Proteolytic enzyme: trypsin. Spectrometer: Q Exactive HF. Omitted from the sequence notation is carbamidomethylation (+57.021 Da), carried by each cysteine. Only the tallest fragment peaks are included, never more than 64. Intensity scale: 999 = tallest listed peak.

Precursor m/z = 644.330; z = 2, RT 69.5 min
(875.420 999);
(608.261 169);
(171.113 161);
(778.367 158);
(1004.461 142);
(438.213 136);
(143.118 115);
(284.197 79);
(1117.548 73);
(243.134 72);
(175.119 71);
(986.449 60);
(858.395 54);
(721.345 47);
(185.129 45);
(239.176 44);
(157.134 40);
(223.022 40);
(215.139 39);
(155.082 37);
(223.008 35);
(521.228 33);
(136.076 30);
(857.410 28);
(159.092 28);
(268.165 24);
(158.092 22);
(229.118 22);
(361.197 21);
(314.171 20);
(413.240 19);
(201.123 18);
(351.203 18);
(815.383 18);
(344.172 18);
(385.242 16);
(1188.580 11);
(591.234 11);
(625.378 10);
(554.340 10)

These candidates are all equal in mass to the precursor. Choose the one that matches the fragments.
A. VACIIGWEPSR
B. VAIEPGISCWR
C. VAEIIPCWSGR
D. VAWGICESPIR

B, which is VAIEPGISCWR. b and y ions matched: 4 for A, 14 for B, 7 for C and 4 for D.

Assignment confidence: 0.99
Assignments:
875.420  y7
608.261  y4
171.113  b2
778.367  y6
1004.461  y8
438.213  y7++
143.118  a2
284.197  b3
1117.548  y9
243.134  internal IE
175.119  y1
986.449  y8-H2O
858.395  y7-NH3
721.345  y5
185.129  internal AI
157.134  internal AI-CO
215.139  internal IE-CO
155.082  internal PG
521.228  y3
857.410  y7-H2O
159.092  immonium W
268.165  internal PGI
158.092  y1-NH3
361.197  y2
314.171  internal AIE
413.240  b4
201.123  internal IS
344.172  y2-NH3
385.242  a4
1188.580  y10
591.234  y4-NH3